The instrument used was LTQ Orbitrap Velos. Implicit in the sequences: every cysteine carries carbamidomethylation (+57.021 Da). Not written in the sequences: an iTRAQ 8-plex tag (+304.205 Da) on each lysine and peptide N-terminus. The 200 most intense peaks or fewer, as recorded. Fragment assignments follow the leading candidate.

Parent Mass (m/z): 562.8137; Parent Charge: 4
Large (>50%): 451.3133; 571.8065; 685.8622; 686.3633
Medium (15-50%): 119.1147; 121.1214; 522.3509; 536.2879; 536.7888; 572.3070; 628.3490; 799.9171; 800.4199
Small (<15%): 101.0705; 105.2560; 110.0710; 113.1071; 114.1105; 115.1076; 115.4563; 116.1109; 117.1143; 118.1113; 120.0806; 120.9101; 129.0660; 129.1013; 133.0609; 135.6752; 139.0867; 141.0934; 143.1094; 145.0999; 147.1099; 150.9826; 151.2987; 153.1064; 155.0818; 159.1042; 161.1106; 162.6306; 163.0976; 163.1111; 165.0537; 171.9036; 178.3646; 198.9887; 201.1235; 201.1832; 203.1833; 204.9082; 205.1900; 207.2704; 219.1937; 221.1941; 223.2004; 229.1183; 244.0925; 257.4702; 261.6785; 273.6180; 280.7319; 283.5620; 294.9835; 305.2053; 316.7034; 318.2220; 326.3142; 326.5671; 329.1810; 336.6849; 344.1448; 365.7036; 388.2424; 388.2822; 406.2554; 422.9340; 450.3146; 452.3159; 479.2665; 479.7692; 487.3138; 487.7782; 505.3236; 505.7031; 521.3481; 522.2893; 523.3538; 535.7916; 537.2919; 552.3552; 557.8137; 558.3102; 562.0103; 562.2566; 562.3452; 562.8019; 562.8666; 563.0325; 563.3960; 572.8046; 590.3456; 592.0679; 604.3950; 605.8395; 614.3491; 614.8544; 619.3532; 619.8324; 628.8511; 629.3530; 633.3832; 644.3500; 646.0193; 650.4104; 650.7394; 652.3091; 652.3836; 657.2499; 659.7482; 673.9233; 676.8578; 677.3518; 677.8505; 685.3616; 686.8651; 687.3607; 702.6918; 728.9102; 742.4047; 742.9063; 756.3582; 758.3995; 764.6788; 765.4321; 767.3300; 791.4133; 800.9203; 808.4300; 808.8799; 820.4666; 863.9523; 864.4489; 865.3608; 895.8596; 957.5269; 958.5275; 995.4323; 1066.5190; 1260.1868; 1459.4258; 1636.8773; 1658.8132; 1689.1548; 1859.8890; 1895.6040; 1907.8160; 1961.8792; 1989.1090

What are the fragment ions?
685.8622  b10++
571.8065  b8++
451.3133  y1
686.3633  b10++ iso1
536.2879  b7++
522.3509  y2
572.3070  b8++ iso1
799.9171  b12++
121.1214  reporter
628.3490  b9++
800.4199  b12++ iso1
119.1147  reporter
536.7888  b7++ iso1
114.1105  reporter
633.3832  y3-NH3
479.2665  b6++
820.4666  b5
686.8651  b10++ iso2
505.3236  b2
677.3518  b10-NH3++
628.8511  b9++ iso1
116.1109  reporter
229.1183  int. ID
118.1113  reporter
101.0705  imm. Q
113.1071  reporter
201.1235  int. VT
110.0710  imm. H
677.8505  b10-NH3++ iso1
742.9063  b11++ iso1
115.1076  reporter
452.3159  y1 iso1
244.0925  int. DQ
406.2554  b1
604.3950  b3
957.5269  b6
800.9203  b12++ iso2
742.4047  b11++
676.8578  b10-H2O++
523.3538  y2 iso1
650.4104  y3
117.1143  reporter
487.3138  b2-H2O
572.8046  b8++ iso2
344.1448  int. DLD
864.4489  b13++ iso1
479.7692  b6++ iso1
537.2919  b7++ iso2
958.5275  b6 iso1
261.6785  y2++
765.4321  y4
619.8324  b9-NH3++
863.9523  b13++
629.3530  b9++ iso2
687.3607  b10++ iso3

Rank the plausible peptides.
#1 TVVTDHNAIDLDQAK	99%

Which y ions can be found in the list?
y1, y2, y3 and y4.

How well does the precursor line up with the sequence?
Expected m/z 562.8153; deviation -2.8 ppm.

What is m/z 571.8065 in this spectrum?
The ion b8++ accounts for m/z 571.8065: the first 8 residues (TVVTDHNA), charge 2+.

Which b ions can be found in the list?
b1, b2, b3, b5, b6, b7, b8, b9, b10, b11, b12 and b13.